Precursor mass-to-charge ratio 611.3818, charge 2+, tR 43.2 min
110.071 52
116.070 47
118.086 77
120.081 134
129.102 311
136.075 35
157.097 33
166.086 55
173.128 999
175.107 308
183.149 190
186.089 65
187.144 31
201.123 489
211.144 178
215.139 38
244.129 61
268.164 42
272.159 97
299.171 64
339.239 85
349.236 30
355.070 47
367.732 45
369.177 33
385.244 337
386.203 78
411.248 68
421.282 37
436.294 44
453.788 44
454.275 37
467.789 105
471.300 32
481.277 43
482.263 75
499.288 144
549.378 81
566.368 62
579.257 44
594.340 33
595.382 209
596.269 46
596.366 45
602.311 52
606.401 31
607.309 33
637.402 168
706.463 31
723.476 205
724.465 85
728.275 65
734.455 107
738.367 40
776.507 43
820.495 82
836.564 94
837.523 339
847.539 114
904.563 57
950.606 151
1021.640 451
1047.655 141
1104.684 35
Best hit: SIANLKPLPIGV
ID confidence: 0.99
Other contenders: -
Modified residues: none
Elemental formula: C57H100N14O15
Calculated mass: 1220.7493 Da
Precursor mass error: -0.2 ppm
Organism: Diaphorina citri
Measured neutral mass: 1220.749 Da
Stretches of unproven order: S1-I2, P7-L8
Interpreted peaks: 173.13 is a2, 201.12 is b2, 1021.64 is y10, 837.52 is b8, 385.24 is y4, 175.11 is y2, 595.38 is y6, 723.48 is y7, 183.15 is internal-PL-CO, 211.14 is internal-PL, 950.61 is y9, 499.29 is b5, 1047.66 is b10, 467.79 is b9++, 272.16 is b3, 836.56 is y8, 339.24 is internal-LKP, 820.50 is b8-NH3, 386.20 is b4, 118.09 is y1, 482.26 is b5-NH3, 186.09 is internal-AN, 299.17 is internal-IAN, 436.29 is internal-KPLP, 481.28 is b5-H2O, 268.16 is internal-PIG, 421.28 is internal-PLPI, 1104.68 is b11, 157.10 is y2-H2O, 369.18 is b4-NH3

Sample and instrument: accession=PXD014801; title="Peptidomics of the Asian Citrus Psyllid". The biological source of the sample is Diaphorina citri. Proteolytic digestion was not part of the sample preparation. MS/MS acquired on Orbitrap Fusion Lumos.